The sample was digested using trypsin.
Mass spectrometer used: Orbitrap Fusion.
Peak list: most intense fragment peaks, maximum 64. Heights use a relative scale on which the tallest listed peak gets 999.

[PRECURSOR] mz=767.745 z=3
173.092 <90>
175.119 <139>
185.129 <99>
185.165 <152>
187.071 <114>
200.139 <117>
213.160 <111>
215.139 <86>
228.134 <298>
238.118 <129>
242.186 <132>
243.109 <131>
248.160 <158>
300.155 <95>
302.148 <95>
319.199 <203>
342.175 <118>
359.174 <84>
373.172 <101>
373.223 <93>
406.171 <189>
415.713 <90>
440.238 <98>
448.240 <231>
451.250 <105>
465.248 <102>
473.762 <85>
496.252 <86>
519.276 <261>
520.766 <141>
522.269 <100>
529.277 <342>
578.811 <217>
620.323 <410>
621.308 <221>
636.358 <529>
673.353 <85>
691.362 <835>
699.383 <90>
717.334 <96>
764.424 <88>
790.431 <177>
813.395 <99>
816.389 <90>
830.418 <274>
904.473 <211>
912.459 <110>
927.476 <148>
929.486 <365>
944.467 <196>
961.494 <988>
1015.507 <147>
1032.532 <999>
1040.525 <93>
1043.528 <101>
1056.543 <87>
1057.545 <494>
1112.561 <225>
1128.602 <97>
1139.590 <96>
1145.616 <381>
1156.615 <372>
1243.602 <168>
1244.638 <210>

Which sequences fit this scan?
IKQQSNMVQVIAGNVATAEATK
Conf.: 99%

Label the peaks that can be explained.
173.092  internal AT
185.129  internal IA
185.165  internal VI-28
200.139  internal VQ-28
213.160  internal VI
228.134  internal VQ
242.186  b2
243.109  internal AGN
248.160  y2
319.199  y3
342.175  internal AGNV
359.174  internal MVQ
373.172  internal ATAE
415.713  b7(2+)
448.240  y4
465.248  b8(2+)
519.276  y5
520.766  b9-17(2+)
529.277  b9(2+)
578.811  b10(2+)
620.323  y6
673.353  y7-18
691.362  y7
699.383  b6
790.431  y8
813.395  b7-17
830.418  b7
904.473  y9
912.459  b8-17
929.486  b8
944.467  y10-17
961.494  y10
1015.507  y11-17
1032.532  y11
1040.525  b9-17
1057.545  b9
1139.590  b10-17
1145.616  y12
1156.615  b10
Likely co-fragmented peptide: EGPGTLTPFGVMGGAYQPVGHAR, charge 3, m/z 767.05; its peaks: y1 175.119, b2 187.071, y4 440.238, y6 636.358, y8 927.476, b11 1056.543, y11 1112.561, y12 1243.602